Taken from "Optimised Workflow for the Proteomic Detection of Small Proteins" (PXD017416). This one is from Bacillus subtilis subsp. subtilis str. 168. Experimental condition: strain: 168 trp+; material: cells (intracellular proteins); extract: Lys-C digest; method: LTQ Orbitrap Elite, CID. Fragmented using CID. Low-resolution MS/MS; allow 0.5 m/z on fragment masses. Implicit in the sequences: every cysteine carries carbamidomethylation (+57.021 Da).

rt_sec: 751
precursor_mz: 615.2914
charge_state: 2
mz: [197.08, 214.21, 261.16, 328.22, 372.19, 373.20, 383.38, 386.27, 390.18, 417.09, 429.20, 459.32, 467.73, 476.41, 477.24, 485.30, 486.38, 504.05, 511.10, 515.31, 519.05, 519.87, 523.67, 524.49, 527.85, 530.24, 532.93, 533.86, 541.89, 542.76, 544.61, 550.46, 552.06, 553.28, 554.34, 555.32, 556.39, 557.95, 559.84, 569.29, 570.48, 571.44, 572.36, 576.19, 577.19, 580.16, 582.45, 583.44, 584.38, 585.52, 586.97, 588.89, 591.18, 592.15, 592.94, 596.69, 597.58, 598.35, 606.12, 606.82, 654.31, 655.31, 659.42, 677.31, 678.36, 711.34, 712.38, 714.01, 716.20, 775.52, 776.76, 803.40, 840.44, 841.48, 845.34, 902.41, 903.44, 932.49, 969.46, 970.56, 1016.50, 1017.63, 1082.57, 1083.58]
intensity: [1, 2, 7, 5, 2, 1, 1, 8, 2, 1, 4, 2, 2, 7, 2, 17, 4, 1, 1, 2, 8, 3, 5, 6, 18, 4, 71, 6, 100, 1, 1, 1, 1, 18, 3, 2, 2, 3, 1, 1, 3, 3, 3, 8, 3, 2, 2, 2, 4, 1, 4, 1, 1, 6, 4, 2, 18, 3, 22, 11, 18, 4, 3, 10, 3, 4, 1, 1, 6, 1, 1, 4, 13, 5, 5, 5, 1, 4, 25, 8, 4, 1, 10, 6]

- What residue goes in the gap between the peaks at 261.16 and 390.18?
  Spacing 129.02 -> glutamate (E), residue mass 129.04.

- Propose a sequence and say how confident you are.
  {"GRNPQTGEEIE": 0.99}

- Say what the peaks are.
  y2+ (261.16) | b3+ (328.22) | y3+ (390.18) | b9++ (485.30) | y4+ (519.05) | y4+ isotope (519.87) | b10-H2O++ (532.93) | b10++ (541.89) | b5+ (553.28) | b5+ isotope (554.34) | y5+ (576.19) | y5+ isotope (577.19) | y10++ (586.97) | prec-H2O++ (606.12) | b6+ (654.31) | b6+ isotope (655.31) | y6+ (677.31) | y6+ isotope (678.36) | b7+ (711.34) | b7+ isotope (712.38) | b8+ (840.44) | b8+ isotope (841.48) | y8+ (902.41) | y8+ isotope (903.44) | b9+ (969.46) | b9+ isotope (970.56) | y9+ (1016.50) | y9+ isotope (1017.63) | b10+ (1082.57) | b10+ isotope (1083.58)